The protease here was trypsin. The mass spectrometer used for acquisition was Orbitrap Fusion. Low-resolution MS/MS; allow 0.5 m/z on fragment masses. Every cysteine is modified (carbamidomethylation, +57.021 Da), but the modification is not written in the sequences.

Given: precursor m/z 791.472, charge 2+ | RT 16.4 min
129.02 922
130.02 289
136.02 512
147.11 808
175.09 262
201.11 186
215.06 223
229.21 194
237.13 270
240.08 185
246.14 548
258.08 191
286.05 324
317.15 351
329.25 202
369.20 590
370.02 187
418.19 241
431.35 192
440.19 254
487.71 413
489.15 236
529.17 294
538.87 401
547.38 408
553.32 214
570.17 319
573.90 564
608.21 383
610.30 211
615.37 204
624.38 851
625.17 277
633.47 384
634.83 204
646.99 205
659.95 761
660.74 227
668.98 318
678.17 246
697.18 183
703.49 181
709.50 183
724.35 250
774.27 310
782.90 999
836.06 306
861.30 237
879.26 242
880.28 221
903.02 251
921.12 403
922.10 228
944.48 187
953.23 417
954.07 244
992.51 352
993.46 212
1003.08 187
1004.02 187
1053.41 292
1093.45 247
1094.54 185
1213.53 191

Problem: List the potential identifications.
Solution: LVRPAAPSSITATAVK
Conf.: confident

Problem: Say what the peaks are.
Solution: 129.02 (y1-H2O); 147.11 (y1); 246.14 (y2); 317.15 (y3); 369.20 (b3); 370.02 (b3 13C); 418.19 (y4); 440.19 (b9++); 487.71 (y10++); 489.15 (y5); 547.38 (b11++); 608.21 (b6); 633.47 (b13++); 668.98 (b14++); 703.49 (y7); 992.51 (b10); 993.46 (b10 13C); 1093.45 (b11); 1094.54 (b11 13C); 1213.53 (y13)